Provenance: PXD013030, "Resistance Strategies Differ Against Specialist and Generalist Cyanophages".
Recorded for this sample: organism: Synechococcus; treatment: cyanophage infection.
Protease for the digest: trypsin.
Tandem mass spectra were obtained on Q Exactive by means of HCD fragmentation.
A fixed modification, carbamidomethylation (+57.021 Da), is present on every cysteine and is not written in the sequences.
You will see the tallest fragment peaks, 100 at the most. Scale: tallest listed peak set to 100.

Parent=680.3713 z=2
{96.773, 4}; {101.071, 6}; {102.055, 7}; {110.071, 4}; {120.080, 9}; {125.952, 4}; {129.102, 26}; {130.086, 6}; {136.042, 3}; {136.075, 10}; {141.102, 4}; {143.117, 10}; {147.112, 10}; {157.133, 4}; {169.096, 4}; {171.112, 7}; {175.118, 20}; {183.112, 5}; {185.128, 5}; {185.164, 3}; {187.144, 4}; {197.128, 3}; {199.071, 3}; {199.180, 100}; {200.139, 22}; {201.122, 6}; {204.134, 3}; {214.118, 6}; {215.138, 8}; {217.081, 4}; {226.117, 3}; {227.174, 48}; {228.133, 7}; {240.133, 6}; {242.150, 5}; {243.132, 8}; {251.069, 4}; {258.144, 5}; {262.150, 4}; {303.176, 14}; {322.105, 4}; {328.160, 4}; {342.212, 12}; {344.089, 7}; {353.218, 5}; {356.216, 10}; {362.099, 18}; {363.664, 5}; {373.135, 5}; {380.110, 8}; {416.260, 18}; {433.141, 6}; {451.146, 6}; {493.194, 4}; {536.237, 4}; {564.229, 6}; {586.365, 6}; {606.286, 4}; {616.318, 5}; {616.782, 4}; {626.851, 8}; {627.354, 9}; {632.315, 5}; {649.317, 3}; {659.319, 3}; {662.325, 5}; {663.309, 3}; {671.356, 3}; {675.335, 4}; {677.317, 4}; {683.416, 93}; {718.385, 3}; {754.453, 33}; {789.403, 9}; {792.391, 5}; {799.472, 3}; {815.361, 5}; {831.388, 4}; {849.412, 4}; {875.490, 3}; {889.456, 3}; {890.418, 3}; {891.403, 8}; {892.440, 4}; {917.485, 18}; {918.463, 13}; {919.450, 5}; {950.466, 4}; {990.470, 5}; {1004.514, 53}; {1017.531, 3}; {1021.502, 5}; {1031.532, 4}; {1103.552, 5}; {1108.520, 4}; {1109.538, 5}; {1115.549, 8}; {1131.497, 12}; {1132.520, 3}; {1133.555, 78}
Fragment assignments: a2 (199.180), y6 (683.416), y10 (1133.555), y9 (1004.514), b2 (227.174), y7 (754.453), y1 (175.118), int. ESM[Dioxidation]-H2O (362.099), y8 (917.485), y3 (416.260), y2 (303.176), y6(2+) (342.212), b3 (356.216), int. GI-CO (143.117), int. ESM[Dioxidation] (380.110), int. IE-CO (215.138), y10-H2O (1115.549), int. IE (243.132), imm. E (102.055), int. GI (171.112), y5 (586.365), int. ESM[Dioxidation]A (451.146), imm. Q (101.071), int. IQ (242.150), int. IESM[Dioxidation] (493.194), int. SM[Dioxidation]A (322.105), int. AP (169.096), int. ES (217.081), int. AP-CO (141.102), b8 (831.388), b6 (677.317), int. SM[Dioxidation] (251.069), a6 (649.317), int. APG (226.117), parent-H2O(2+) (671.356), int. ES-H2O (199.071)
Candidate: LIESM[Dioxidation]APGIIQR
Assignment confidence: 0.90
Monoisotopic mass: 1358.7228 Da; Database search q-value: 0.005; Precursor neutral mass: 1358.728 Da; Order not shown by the fragments: none